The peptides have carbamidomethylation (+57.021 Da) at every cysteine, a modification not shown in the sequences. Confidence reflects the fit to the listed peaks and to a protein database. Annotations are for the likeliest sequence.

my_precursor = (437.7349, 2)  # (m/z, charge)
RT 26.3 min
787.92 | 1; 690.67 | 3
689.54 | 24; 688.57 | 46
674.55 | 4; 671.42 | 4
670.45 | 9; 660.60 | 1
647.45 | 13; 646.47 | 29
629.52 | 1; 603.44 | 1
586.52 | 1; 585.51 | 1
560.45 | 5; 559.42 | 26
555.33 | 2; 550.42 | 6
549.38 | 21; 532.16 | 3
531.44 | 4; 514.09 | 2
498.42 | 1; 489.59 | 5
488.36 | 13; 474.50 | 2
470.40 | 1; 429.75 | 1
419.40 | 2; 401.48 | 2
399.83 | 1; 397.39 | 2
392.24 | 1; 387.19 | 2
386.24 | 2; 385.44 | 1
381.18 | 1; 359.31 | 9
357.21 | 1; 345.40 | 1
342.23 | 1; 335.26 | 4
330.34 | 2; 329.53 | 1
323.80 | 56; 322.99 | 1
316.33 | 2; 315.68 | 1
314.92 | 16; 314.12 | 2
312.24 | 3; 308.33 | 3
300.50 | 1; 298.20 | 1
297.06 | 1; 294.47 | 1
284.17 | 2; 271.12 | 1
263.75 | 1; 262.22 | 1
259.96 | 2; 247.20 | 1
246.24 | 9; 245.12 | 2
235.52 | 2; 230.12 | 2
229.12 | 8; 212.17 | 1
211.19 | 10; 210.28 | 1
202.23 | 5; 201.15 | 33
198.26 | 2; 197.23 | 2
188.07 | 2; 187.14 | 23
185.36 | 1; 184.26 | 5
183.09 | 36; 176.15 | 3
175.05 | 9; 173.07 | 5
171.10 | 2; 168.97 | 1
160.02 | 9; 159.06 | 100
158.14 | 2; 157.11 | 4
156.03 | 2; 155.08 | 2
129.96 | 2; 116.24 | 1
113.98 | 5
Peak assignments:
157.11	y1-18
159.06	a2
175.05	y1
187.14	b2
229.12	y2-17
246.24	y2
316.33	b3
359.31	y3
488.36	y4
559.42	y5
560.45	y5 M+1
670.45	y6-18
688.57	y6
689.54	y6 M+1
Top hit: SVEAEIAR, 99%
Share of listed intensity explained: 44%
Bond coverage: 6 of 7
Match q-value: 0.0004
Protein's organism: Methylorubrum extorquens
Neutral mass: 873.455 Da
Residues the ladder does not order: S1-V2

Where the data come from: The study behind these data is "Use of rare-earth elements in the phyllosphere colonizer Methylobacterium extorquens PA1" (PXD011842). organism=Methylorubrum extorquens PA1. Experimental condition: strain: PA1; material: bacterial cells. Digestion enzyme: trypsin. Fragment spectra were generated by HCD and measured on Orbitrap Fusion. Low-resolution MS/MS; allow 0.5 m/z on fragment masses.